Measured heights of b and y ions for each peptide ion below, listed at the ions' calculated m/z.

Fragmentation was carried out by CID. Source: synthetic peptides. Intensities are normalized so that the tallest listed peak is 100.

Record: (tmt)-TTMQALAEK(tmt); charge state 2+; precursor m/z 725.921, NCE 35
331.218 (25%) b1
376.276 (100%) y1
432.266 (22%) b2
505.318 (47%) y2
560.815 (5%) y8(2+)
563.306 (36%) b3
576.355 (76%) y3
689.440 (62%) y4
691.365 (70%) b4
760.477 (67%) y5
762.402 (66%) b5
875.486 (68%) b6
888.535 (36%) y6
946.523 (47%) b7
1019.576 (41%) y7
1075.566 (65%) b8
1120.623 (45%) y8

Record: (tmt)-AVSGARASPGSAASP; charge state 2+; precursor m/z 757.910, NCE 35
301.207 (4%) b1
400.276 (4%) b2
465.272 (1%) b8(2+)
487.308 (2%) b3
586.283 (7%) y7
607.810 (5%) y14(2+)
615.366 (1%) b5
621.344 (18%) b12(2+)
656.862 (31%) b13(2+)
700.378 (100%) b14(2+)
771.467 (1%) b6
842.505 (1%) b7
929.537 (6%) b8
1028.512 (2%) y12
1115.544 (6%) y13
1170.643 (1%) b11
1214.612 (5%) y14
1241.680 (1%) b12
1312.717 (4%) b13
1399.749 (2%) b14

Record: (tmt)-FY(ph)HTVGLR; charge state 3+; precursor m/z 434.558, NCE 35
173.116 (4%) y3(2+)
175.119 (11%) y1
273.174 (2%) y5(2+)
288.203 (3%) y2
341.703 (2%) y6(2+)
345.224 (46%) y3
377.239 (9%) b1
379.167 (100%) b3(2+)
444.293 (45%) y4
479.225 (8%) b5(2+)
507.736 (12%) b6(2+)
545.341 (56%) y5
564.278 (12%) b7(2+)
620.268 (3%) b2
757.327 (9%) b3